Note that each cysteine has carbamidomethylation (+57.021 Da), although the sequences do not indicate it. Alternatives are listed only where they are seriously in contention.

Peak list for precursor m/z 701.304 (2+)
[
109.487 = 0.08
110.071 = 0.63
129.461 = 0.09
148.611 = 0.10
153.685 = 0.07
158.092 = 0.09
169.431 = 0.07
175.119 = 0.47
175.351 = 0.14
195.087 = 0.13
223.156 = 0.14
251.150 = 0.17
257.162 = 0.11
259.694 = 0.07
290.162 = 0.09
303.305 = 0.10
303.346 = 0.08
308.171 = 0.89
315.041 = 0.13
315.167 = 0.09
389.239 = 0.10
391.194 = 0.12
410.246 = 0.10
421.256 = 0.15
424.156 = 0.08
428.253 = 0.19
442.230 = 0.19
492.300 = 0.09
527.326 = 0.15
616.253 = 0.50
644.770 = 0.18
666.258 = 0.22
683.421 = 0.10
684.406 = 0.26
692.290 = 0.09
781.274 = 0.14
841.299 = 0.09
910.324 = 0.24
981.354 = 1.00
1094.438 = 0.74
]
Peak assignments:
175.119	y1 +R
391.194	y3 +SE
666.258	y5 +CD
781.274	y6 +D
910.324	y7 +E
981.354	y8 +A
1094.438	y9 +L
616.253	y10++ +H
644.770	y11++ +G
308.171	b3 +IGH
421.256	b4 +L
492.300	b5 +A
158.092	y1-NH3
290.162	b3-H2O
692.290	precursor-H2O++
195.087	internal-GH
223.156	internal-HL-CO
251.150	internal-HL
110.071	imm(H)
Likeliest peptide: IGHLAEDCDSER - 99%
Modified residues: only the fixed ones; Calculated monoisotopic mass: 1400.5990 Da; Share of listed intensity explained: 72%; Bond coverage: 9 of 11; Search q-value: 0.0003; Observed mass: 1400.593 Da

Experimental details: The peptides result from digestion with trypsin. The method of fragmentation was HCD.